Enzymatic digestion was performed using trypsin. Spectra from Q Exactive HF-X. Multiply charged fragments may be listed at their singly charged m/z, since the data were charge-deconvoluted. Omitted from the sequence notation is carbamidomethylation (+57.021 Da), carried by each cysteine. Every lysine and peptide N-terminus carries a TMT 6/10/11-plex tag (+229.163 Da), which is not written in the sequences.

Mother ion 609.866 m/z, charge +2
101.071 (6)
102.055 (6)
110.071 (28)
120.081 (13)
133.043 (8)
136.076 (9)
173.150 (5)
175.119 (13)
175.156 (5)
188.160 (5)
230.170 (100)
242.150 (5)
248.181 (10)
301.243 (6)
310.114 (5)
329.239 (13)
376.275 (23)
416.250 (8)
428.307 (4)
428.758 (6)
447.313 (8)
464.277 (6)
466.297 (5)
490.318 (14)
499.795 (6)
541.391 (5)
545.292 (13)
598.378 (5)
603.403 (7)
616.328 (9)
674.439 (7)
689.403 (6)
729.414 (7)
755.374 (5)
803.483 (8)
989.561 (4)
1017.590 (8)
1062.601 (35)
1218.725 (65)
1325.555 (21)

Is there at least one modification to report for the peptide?
None.

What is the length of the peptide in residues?
7 residues in total.

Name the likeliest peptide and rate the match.
1. WEALGGK 0.99

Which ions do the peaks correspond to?
376.28	y1
490.32	y3
603.40	y4
674.44	y5
803.48	y6
416.25	b1
545.29	b2
616.33	b3
729.41	b4
1218.73	parent
102.06	immonium E
230.17	intact tag

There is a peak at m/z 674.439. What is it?
The peak at m/z 674.439 is assigned to y5, which represents the last 5 residues (ALGGK), charge 1+.

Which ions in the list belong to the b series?
b1, b2, b3 and b4.

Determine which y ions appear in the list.
y1, y3, y4, y5 and y6.